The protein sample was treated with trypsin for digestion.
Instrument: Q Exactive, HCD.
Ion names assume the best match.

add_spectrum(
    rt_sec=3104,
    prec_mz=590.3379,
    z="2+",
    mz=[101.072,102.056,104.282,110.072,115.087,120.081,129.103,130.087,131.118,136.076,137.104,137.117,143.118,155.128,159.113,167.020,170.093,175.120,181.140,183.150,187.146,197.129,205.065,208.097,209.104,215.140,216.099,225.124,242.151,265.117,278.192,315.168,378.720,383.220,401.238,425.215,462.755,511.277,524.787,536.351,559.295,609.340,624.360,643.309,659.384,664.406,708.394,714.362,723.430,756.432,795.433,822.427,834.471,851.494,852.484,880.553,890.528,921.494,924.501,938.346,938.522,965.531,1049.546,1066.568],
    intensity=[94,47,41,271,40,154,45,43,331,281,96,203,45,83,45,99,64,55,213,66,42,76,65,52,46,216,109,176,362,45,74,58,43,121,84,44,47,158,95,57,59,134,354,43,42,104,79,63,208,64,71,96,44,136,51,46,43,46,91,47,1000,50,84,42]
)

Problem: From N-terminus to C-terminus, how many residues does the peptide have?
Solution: Number of residues: 10.

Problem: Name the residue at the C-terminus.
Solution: Arginine (R).

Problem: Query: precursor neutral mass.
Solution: M = (m/z − 1.00728) × 2 = 1178.661 Da.

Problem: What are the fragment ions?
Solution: 938.522 is y8, 242.151 is b2, 624.360 is y5, 181.140 is y1, 723.430 is y6, 225.124 is b2-17, 511.277 is y4, 851.494 is y7, 383.220 is y3, 216.099 is internal QS, 524.787 is y9-18^2, 101.072 is imm(Q), 1049.546 is y9-17, 315.168 is internal SQV, 921.494 is y8-17

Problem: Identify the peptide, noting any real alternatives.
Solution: LQSQVLQAMR(+6) [secure, 99%]

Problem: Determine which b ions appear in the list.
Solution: b2.

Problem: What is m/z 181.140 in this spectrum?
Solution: mz=181.140; ion=y1; description=the last residue (R), charge 1+